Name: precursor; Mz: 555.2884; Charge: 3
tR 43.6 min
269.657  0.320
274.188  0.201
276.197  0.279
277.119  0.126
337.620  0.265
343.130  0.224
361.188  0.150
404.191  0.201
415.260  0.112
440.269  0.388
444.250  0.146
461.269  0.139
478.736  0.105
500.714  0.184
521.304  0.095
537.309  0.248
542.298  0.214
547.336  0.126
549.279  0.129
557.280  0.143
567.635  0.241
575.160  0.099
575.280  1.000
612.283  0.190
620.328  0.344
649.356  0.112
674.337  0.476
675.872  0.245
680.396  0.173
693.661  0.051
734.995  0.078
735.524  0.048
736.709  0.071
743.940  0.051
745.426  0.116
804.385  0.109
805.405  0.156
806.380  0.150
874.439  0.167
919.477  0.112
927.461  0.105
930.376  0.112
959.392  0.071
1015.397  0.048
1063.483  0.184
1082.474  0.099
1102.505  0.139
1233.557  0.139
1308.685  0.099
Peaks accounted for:
274.19 → y2
575.28 → y5
674.34 → y6
874.44 → y8
620.33 → b5
927.46 → y9-H2O
549.28 → precursor-H2O+++
Peptide: LYLTEVAAEVEGDVR, 90%
Calculated monoisotopic mass: 1662.8465 Da
Precursor error: -1.9 ppm
Cleavages seen: 5 of 14
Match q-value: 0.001
Protein's organism: Caulobacter vibrioides
Observed mass: 1662.843 Da

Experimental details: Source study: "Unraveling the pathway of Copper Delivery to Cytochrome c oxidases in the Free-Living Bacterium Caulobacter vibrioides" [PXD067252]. The sample is from Caulobacter vibrioides NA1000. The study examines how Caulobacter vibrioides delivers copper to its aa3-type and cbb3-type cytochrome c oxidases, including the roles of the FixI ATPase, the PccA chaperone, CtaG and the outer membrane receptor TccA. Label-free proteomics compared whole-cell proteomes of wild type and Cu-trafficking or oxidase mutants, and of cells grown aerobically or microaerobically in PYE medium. Cleavage enzyme: trypsin. Data acquired on timsTOF Pro.